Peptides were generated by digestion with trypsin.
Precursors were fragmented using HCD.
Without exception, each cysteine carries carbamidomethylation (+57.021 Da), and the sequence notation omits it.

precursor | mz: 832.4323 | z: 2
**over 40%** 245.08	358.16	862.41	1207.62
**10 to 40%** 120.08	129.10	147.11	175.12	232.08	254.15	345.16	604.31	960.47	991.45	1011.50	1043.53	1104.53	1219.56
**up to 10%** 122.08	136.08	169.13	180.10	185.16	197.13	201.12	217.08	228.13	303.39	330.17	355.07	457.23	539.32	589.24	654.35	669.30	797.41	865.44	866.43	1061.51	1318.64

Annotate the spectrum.
147.11 → y1 +K
539.32 → y4 +KYT
654.35 → y5 +D
1011.50 → y8 +EEV
1207.62 → y10 +PV
604.31 → y10(2+)
245.08 → b2 +DE
358.16 → b3 +L
457.23 → b4 +V
129.10 → y1-18
865.44 → y7-17
217.08 → a2
330.17 → a3
169.13 → int. VP-28
197.13 → int. VP
136.08 → Imm-Y

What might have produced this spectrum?
1) DELVPVEEVDKYTK: fairly confident

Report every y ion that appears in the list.
y1, y4, y5, y8 and y10.

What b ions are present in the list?
b2, b3 and b4.

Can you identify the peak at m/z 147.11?
m/z 147.11, ion y1, the last residue (K), charge 1+.

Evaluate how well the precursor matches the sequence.
Expected m/z 832.4249; deviation +8.9 ppm.